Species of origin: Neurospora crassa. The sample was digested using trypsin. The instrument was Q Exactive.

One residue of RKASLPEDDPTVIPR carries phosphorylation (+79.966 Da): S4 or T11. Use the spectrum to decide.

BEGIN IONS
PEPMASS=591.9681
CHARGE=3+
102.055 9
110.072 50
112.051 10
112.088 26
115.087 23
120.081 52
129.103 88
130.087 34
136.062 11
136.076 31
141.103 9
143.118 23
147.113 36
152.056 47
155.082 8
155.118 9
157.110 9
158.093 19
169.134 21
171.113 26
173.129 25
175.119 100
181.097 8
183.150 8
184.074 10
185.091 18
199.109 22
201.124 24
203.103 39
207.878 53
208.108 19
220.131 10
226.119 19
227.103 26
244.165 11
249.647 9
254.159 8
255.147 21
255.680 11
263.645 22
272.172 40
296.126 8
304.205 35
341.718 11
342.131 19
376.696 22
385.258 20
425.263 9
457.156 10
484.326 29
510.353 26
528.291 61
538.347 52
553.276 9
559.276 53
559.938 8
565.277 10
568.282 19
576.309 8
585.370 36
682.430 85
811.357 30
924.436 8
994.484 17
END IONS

The modification is assigned to S4: RKAS[+79.9663]LPEDDPTVIPR. Agreement with y6 2+ at 341.718, y5 at 585.370 and y6 at 682.430 is found for S4 but not for T11.

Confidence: high
Fragment assignments: 175.119 is y1, 272.172 is y2, 385.258 is y3, 484.326 is y4, 585.370 is y5, 682.430 is y6, 341.718 is y6 2+, 157.110 is y1-H2O, 158.093 is y1-NH3, 255.147 is y2-NH3, 425.263 is b4-H3PO4, 538.347 is b5-H3PO4, 994.484 is b9-H3PO4, 342.131 is internal PED, 457.156 is internal PEDD, 102.055 is E immonium, 112.088 is R-NH3 immonium